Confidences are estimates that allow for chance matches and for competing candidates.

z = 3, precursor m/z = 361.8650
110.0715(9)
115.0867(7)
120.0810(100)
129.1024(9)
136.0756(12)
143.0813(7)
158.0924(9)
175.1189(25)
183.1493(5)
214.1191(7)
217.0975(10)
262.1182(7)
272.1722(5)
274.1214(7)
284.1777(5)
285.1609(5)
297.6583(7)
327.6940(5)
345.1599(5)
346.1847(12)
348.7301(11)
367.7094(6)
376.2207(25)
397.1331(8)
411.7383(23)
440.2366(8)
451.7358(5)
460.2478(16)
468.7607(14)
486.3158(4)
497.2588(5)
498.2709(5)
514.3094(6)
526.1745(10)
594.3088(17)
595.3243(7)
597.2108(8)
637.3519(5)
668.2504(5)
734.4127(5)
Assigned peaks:
- 175.1189: y1
- 284.1777: y4^2+
- 327.6940: y5^2+
- 376.2207: y6^2+
- 411.7383: y7^2+
- 468.7607: y8^2+
- 262.1182: b2
- 158.0924: y1-NH3
- 637.3519: y5-NH3
- 734.4127: y6-NH3
- 367.7094: y6-NH3^2+
- 460.2478: y8-NH3^2+
- 110.0715: imm H
- 120.0810: imm F
Best hit: FNAPSHVRR (firm)
PTMs: none
Calculated mass: 1082.5734 Da
Intensity explained: 56%
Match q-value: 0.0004
Precursor neutral mass: 1082.573 Da
Order not shown by the fragments: H6-R8

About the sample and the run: The sample was prepared from Homo sapiens. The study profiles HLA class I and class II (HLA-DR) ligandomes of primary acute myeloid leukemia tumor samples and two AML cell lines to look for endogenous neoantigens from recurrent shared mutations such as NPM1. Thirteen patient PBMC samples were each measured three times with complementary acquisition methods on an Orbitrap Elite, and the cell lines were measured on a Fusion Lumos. Recorded for this sample: clinical group: acute myeloid leukemia; extract: HLA-bound peptides (immunoprecipitation). The peptides were measured without protease digestion. The experiment used HCD for fragmentation.